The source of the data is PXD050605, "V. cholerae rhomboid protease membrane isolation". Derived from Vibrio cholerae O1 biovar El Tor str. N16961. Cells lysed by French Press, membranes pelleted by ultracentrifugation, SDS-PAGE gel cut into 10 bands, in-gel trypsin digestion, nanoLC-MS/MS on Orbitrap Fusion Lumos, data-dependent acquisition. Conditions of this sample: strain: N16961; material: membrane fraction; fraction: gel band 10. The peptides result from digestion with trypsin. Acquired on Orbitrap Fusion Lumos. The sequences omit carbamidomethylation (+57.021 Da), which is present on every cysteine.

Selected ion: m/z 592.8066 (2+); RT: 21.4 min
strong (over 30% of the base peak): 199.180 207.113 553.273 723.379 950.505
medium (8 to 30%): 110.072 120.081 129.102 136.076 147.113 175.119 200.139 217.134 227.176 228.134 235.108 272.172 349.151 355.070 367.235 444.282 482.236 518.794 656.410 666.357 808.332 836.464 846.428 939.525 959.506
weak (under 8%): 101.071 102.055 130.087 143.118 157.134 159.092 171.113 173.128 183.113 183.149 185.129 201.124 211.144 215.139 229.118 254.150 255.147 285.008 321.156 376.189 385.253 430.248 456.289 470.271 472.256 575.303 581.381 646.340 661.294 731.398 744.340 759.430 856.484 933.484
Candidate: SFNLGLAGSYR
Chance of being right: 99%
Calculated mass: 1183.5986 Da; Precursor error: +0.1 ppm; Intensity explained: 51%; Protein match: Long-chain fatty acid transport protein (VC_1043, Q9KT62); Location: 156-166
Peaks accounted for:
- 175.119: y_1
- 482.236: y_4
- 553.273: y_5
- 666.357: y_6
- 723.379: y_7
- 836.464: y_8
- 950.505: y_9
- 235.108: b_2
- 349.151: b_3
- 933.484: y_9-NH3
- 207.113: a_2
- 321.156: a_3
- 143.118: int. LG-CO
- 157.134: int. LA-CO
- 171.113: int. LG
- 185.129: int. LA
- 200.139: int. NL-CO
- 228.134: int. NL
- 120.081: imm. F
- 136.076: imm. Y